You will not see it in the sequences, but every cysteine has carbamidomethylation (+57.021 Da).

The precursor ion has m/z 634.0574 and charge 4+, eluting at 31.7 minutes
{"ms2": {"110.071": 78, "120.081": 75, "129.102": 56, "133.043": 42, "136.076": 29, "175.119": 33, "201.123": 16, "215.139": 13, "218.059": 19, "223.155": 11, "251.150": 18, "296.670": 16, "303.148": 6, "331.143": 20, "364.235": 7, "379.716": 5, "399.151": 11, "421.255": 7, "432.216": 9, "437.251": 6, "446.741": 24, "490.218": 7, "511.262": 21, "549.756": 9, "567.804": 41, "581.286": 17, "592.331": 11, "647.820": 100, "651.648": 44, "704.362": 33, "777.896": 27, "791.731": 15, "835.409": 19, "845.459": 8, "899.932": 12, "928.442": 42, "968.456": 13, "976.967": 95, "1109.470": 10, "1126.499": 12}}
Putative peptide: CGILHPGEDFLCLEGKDFNRR
Confidence: 0.99
Modifications: only the fixed ones; Molecular formula: C109H169N33O33S2; Theoretical neutral mass: 2532.2002 Da; Precursor error: +0.1 ppm; Intensity explained: 85%; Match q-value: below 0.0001; Protein match: Plasma membrane calcium-transporting ATPase 1 (ATP2B1, P20020); Location: 722-742; Observed mass: 2532.200 Da; Stretches of unproven order: L4-H5, G15-D17, F18-R20
Peak labels: y1 (175.12), y4 (592.33), y4^2 (296.67), y7^2 (446.74), y8^2 (511.26), y9^2 (567.80), y10^2 (647.82), y10^3 (432.22), y11^2 (704.36), y12^2 (777.90), y13^2 (835.41), y14^2 (899.93), y15^2 (928.44), y16^2 (976.97), y16^3 (651.65), y20^3 (791.73), b2 (218.06), b3 (331.14), b5 (581.29), b9^2 (490.22), b10 (1126.50), y16-NH3^2 (968.46), a1 (133.04), a3 (303.15), internal-LH-CO (223.16), internal-LH (251.15), internal-ILH (364.24), internal-PGED (399.15), internal-GILH (421.26), imm H (110.07), imm F (120.08)

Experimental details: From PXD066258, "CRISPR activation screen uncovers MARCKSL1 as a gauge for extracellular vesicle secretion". organism=Homo sapiens. Peptides were produced with trypsin as the protease. Acquired with HCD fragmentation.